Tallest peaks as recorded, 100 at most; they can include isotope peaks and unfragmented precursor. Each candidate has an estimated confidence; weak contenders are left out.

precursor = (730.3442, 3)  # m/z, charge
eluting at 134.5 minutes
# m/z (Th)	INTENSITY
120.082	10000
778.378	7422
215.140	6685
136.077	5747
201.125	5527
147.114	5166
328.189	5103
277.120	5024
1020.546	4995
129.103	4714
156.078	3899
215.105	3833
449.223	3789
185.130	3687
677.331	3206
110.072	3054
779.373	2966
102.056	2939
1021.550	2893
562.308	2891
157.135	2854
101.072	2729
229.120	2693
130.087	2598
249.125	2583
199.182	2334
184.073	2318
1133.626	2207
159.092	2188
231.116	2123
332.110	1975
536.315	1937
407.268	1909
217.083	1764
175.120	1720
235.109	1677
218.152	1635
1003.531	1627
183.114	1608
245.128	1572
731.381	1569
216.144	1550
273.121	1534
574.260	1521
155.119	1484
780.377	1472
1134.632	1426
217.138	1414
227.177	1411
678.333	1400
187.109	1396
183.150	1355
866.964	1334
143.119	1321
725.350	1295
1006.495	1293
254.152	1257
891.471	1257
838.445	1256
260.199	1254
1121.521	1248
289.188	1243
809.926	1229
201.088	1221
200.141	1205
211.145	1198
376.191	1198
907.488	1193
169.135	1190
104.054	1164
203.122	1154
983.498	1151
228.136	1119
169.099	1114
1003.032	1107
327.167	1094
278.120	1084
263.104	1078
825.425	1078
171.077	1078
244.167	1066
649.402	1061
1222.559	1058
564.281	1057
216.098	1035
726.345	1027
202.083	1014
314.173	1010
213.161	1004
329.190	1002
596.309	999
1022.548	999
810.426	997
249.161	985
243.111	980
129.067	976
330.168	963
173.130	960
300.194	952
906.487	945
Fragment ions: [(147.114, "y1 +K"), (218.152, "y2 +A"), (289.188, "y3 +A"), (449.223, "y4 +C(+57.02)"), (562.308, "y5 +I"), (677.331, "y6 +D"), (778.378, "y7 +T"), (891.471, "y8 +I"), (1006.495, "y9 +D"), (1121.521, "y10 +D"), (1222.559, "y11 +T"), (202.083, "b3 +GSG"), (273.121, "b4 +A"), (129.103, "y1-H2O"), (130.087, "y1-NH3"), (200.141, "y2-H2O"), (201.125, "y2-NH3"), (330.168, "y6-H2O²⁺"), (184.073, "b3-H2O"), (574.260, "b7-H2O"), (216.098, "internal SGA"), (332.110, "internal TDD"), (376.191, "internal VFE"), (102.056, "imm E"), (120.082, "imm F"), (136.077, "imm Y"), (678.333, "y6 isotope")]
Proposed peptides:
1) GSGAYGVFEVTDDITDIC(+57.02)AAK (99%)
Calculated mass: 2187.9994 Da; Share of listed intensity explained: 37%; Backbone bonds with an ion: 13 of 20; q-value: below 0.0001; From protein: Peroxisomal catalase (CAT1, O13289); Residues: 56-76; Neutral mass: 2188.011 Da; Order taken from the database: G1-G3, Y5-V10
Likely also present: VDLLNQEIEFLK [z=2] - b2 215.105, y2 260.199, b3 328.189, y3 407.268, y8 1020.546, y9 1133.626

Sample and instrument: Biological source: Candida albicans. The sample: material: isolated mitochondria; extract: FASP trypsin digest. Proteolytic enzyme: trypsin. Fragment spectra were generated by HCD and measured on LTQ Orbitrap Elite.